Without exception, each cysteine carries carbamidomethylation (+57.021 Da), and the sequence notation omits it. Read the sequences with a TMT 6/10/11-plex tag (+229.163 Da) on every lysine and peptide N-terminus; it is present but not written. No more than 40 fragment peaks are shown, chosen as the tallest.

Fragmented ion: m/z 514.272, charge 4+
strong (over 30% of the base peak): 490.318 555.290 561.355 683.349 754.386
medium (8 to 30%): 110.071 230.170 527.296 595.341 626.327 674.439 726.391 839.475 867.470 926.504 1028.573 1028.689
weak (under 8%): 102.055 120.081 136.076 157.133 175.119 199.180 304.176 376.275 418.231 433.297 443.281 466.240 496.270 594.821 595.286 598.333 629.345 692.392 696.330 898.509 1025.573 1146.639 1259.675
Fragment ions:
E immonium	102.055
H immonium	110.071
Y immonium	136.076
y1	175.119
whole tag	230.170
y4	466.240
b2	496.270
b8^2	594.821
y5	595.286
b3	595.341
b4	692.392
y6	696.330
a6	898.509
b6	926.504
b7	1025.573
b9	1259.675
Peptide matches:
1) HEVPPHVYAVTEGAYR (confidence 90%)
PTMs: only the fixed ones
Molecular formula: C91[13C]4H141N24[15N]O26
Theoretical neutral mass: 2053.0584 Da
Share of listed intensity explained: 16%
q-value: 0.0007
Organism: Homo sapiens
Order taken from the database: H1-E2, P5-H6, G13-Y15

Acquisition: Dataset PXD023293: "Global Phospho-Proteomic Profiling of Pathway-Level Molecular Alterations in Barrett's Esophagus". The sample originates from Homo sapiens. Sample details: material: esophageal biopsy; multiplexed: Barrett's esophagus, paired adjacent normal and non-Barrett's control biopsies. Proteins were proteolysed with trypsin. Instrument used: Q Exactive HF-X. Fragment m/z values are singly charged equivalents where a charge could be assigned, and as recorded otherwise.